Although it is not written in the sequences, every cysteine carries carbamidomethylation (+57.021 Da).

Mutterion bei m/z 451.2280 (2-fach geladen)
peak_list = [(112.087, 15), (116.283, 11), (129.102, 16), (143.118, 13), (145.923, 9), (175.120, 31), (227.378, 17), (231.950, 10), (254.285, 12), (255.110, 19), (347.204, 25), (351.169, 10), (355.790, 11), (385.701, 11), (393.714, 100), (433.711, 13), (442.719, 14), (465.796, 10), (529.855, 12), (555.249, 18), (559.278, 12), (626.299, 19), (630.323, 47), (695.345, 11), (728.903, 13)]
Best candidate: DRGPEATR
Posterior probability: 98%
Formula: C35H60N14O14; Precursor mass error: +0.1 ppm; Matched intensity: 60%; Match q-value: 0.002; Protein match: Solute carrier family 15 member 4 (SLC15A4, Q8N697); Taxon: Homo sapiens; Order not fixed by the main ion series: G3-E5
Peak labels: y7(2+) = 393.71, y6 = 630.32, y1 = 175.12, y3 = 347.20, b6 = 626.30, b2-NH3 = 255.11, b5 = 555.25, imm R-NH3 = 112.09, parent-NH3(2+) = 442.72

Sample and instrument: Sample species: Homo sapiens. Sample conditions: strain: ARPE-19; material: late endosomes; genotype: wild type. The proteins were cleaved with trypsin. Note that the instrument was Q Exactive HF.